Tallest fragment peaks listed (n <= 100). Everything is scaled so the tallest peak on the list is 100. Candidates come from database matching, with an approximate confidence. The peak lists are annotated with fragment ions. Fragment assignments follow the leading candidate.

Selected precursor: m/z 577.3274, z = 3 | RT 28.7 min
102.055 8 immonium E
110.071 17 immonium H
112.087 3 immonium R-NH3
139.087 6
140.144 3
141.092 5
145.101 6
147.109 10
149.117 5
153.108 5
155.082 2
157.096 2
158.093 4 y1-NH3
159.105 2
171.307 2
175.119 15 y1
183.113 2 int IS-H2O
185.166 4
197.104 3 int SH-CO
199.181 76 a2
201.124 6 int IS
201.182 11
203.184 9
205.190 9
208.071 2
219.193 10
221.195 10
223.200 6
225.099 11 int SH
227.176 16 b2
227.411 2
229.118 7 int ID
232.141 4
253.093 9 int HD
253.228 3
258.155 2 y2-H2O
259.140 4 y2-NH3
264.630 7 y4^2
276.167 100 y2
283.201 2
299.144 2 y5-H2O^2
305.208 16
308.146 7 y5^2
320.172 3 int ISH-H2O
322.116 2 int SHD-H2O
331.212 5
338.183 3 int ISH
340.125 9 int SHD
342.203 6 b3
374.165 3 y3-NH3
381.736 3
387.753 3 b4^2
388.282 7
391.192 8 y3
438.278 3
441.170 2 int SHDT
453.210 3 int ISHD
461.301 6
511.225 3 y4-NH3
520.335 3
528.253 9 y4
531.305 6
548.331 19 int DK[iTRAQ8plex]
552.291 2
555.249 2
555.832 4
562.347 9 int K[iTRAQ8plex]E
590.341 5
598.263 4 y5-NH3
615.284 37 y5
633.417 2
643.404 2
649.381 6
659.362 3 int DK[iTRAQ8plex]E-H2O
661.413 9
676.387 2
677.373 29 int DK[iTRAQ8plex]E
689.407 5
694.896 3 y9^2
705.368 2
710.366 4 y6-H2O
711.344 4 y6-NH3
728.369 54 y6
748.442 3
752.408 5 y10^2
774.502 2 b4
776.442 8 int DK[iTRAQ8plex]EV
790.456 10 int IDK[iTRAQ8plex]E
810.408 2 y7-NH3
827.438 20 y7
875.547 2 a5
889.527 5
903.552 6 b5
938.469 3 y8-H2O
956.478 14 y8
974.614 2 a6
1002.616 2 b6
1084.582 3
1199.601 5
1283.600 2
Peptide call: LIDK[iTRAQ8plex]EVISHDTR
Estimated probability: 99%
PTMs: an iTRAQ 8-plex tag on K4; Theoretical neutral mass: 1728.9677 Da; Share of listed intensity explained: 72%; Order taken from the database: none

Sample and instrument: Biological source: Capra hircus. Experimental condition: strain: Anhui white goat; material: ovary; itraq mix: prepubertal and pubertal ovaries. The peptides result from digestion with trypsin. These spectra were measured on Q Exactive HF.